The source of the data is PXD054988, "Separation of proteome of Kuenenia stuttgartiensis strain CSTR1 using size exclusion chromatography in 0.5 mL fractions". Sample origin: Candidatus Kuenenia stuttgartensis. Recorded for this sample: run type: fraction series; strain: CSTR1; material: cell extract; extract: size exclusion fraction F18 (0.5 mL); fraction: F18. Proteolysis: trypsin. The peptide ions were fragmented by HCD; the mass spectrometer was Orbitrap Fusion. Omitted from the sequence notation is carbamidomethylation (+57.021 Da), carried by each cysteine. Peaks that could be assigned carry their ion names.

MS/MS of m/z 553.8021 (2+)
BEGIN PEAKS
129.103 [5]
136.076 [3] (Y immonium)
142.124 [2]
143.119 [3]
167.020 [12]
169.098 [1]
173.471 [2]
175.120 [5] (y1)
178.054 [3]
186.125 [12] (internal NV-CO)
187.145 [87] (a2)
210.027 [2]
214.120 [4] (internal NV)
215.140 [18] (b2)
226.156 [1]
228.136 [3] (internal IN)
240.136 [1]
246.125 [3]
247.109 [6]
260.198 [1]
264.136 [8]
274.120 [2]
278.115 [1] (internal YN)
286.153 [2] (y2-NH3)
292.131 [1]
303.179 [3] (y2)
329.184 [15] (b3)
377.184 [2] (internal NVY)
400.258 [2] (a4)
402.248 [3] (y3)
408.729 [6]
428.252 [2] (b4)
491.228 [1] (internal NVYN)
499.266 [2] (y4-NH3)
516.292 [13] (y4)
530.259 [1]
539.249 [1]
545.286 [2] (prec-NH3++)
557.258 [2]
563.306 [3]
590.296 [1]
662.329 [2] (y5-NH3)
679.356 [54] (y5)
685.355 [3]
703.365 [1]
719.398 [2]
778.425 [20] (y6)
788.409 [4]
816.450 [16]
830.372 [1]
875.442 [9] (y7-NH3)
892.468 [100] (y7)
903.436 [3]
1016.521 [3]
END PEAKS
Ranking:
1) TINVYNVQR | confident, 99%
Mods: none; Precursor error: +1.5 ppm; Intensity explained: 78%; Bonds covered: 7 of 8; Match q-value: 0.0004; From protein: PEGA domain-containing protein (KsCSTR_00820, Q1PV60); Species: Kuenenia stuttgartiensis; Order not fixed by the main ion series: T1-I2